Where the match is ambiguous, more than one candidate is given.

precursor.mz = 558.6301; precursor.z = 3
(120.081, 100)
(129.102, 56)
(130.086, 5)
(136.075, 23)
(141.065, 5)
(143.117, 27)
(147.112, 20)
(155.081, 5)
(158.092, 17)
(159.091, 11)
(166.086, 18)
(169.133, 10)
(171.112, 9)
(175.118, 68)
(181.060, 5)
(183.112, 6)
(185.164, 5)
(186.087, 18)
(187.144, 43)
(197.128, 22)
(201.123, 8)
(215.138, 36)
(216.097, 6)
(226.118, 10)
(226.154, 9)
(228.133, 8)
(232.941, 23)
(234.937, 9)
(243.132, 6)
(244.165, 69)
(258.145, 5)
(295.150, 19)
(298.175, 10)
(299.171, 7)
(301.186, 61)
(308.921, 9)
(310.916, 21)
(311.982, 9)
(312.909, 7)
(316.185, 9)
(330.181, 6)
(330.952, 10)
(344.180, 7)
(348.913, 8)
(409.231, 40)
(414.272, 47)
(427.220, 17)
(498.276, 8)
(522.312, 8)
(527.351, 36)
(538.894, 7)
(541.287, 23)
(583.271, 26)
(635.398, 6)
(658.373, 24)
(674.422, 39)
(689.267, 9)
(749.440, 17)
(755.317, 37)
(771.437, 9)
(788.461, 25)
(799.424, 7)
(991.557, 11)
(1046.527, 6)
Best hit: EDDKIGDLNFLIGPK (confident)
Mods: none; Molecular formula: C75H120N18O25; Calculated mass: 1672.8672 Da; Precursor mass error: +0.8 ppm; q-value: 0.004; Organism: Saccharomyces cerevisiae; Measured neutral mass: 1672.868 Da; Order not fixed by the main ion series: E1-L8
Peak assignments: Imm-F = 120.08; y1-H2O = 129.10; y1-NH3 = 130.09; y1 = 147.11; y2-H2O = 226.15; y2 = 244.17; y3 = 301.19; y4 = 414.27; y5 = 527.35; b5-H2O = 583.27; y6 = 674.42; b7-H2O = 755.32; y7-NH3 = 771.44; y7 = 788.46

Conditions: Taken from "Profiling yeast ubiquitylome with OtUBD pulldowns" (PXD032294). The analysed material came from Saccharomyces cerevisiae. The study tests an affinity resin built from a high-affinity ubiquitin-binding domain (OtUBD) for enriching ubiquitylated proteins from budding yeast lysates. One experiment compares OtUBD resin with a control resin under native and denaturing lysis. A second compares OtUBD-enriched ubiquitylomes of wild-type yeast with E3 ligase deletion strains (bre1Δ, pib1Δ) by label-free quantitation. Sample details: material: whole cell lysate, affinity pulldown eluate; medium: YPD; time: mid-exponential phase. Protein digestion was performed with trypsin. Note that the instrument was Q Exactive.